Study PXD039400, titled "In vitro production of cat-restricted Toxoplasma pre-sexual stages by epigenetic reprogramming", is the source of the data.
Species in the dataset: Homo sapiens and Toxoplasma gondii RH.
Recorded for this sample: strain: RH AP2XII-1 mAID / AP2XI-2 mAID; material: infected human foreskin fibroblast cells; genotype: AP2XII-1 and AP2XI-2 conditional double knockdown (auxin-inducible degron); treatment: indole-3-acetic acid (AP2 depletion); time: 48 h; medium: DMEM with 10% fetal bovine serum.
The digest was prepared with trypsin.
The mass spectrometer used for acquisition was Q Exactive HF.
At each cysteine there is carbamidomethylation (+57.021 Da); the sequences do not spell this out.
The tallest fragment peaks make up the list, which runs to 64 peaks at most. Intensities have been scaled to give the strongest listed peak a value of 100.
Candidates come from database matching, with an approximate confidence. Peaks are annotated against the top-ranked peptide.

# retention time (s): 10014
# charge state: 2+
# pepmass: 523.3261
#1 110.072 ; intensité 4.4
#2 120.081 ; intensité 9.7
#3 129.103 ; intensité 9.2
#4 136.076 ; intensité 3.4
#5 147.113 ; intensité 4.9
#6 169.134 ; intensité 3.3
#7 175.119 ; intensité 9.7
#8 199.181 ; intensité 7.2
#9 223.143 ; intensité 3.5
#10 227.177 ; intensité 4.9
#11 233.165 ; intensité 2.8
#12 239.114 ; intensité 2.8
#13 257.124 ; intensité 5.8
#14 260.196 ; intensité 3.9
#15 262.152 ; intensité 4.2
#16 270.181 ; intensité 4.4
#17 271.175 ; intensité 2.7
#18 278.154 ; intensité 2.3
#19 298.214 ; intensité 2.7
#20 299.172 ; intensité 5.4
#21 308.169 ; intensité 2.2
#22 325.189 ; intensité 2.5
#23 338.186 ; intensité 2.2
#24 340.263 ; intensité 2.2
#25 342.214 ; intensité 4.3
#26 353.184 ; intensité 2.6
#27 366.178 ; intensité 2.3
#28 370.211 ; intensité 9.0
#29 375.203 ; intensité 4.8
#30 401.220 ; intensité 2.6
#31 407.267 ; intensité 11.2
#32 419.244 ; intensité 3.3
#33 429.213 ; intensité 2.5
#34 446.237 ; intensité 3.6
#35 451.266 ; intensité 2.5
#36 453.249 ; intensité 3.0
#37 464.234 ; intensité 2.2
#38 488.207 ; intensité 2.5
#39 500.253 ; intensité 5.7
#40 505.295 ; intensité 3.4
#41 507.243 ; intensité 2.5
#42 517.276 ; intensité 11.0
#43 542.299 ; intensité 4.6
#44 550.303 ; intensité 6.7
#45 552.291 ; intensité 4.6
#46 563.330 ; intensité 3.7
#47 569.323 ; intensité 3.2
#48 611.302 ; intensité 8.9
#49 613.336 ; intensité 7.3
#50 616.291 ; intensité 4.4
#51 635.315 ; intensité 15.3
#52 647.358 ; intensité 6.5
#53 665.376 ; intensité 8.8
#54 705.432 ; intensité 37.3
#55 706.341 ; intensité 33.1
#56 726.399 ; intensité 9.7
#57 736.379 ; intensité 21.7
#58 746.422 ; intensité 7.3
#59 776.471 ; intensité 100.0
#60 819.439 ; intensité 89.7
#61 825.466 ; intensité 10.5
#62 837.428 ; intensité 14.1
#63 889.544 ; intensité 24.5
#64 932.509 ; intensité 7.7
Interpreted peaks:
| m/z | ion |
|---|---|
| 147.113 | y1 +K |
| 260.196 | y2 +L |
| 407.267 | y3 +F |
| 705.432 | y6 +ANL |
| 776.471 | y7 +A |
| 889.544 | y8 +I |
| 270.181 | b3 +GVI |
| 129.103 | a2 |
| 257.124 | int. AAN |
| 299.172 | int. ANL |
| 370.211 | int. IAAN |
| 375.203 | int. NLF |
| 446.237 | int. ANLF |
| 120.081 | immonium F |
Rank 1: GVIAANLFLK
Reliability: 99%
Modifications: none
Monoisotopic mass: 1044.6332 Da
Error: +4.3 ppm
Matched intensity: 38%
Bonds covered: 6 of 9
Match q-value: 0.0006
Measured neutral mass: 1044.638 Da
Residues the ladder does not order: G1-V2, A5-L7